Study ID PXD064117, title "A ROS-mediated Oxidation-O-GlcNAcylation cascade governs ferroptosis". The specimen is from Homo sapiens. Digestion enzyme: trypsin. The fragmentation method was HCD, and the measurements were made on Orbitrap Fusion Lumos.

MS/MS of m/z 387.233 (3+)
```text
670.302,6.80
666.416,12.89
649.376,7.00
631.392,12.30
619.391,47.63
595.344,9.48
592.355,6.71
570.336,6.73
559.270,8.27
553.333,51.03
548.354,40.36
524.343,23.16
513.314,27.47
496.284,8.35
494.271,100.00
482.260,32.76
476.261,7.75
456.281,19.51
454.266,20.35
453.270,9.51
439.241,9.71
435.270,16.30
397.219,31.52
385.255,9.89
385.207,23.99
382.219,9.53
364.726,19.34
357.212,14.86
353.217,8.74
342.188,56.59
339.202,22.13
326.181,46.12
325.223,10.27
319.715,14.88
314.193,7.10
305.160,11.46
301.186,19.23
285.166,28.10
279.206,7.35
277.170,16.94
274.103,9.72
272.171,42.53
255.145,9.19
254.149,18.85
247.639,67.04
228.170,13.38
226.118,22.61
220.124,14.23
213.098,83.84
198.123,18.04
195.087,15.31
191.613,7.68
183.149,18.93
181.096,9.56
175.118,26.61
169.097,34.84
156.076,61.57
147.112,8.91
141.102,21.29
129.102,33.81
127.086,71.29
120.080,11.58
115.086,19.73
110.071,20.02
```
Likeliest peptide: VKVEPIPAIGH (probable)
Modifications: none
Formula: C54H90N14O14
Explained intensity: 40%
Backbone bonds with an ion: 8 of 10
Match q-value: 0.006
Organism: Homo sapiens
Termini: one end was not made by the enzyme
Order not fixed by the main ion series: V1-K2, V3-E4
Assignments: y5 (494.271) | y2 (213.098) | y5^2 (247.639) | y1 (156.076) | b5 (553.333) | y3 (326.181) | y4 (397.219) | int(PAIG) (339.202) | int(KVEP) (454.266) | imm H (110.071) | b4 (456.281) | b5^2 (277.170) | y2-H2O (195.087) | int(KVE) (357.212) | b2 (228.170) | b6 (666.416)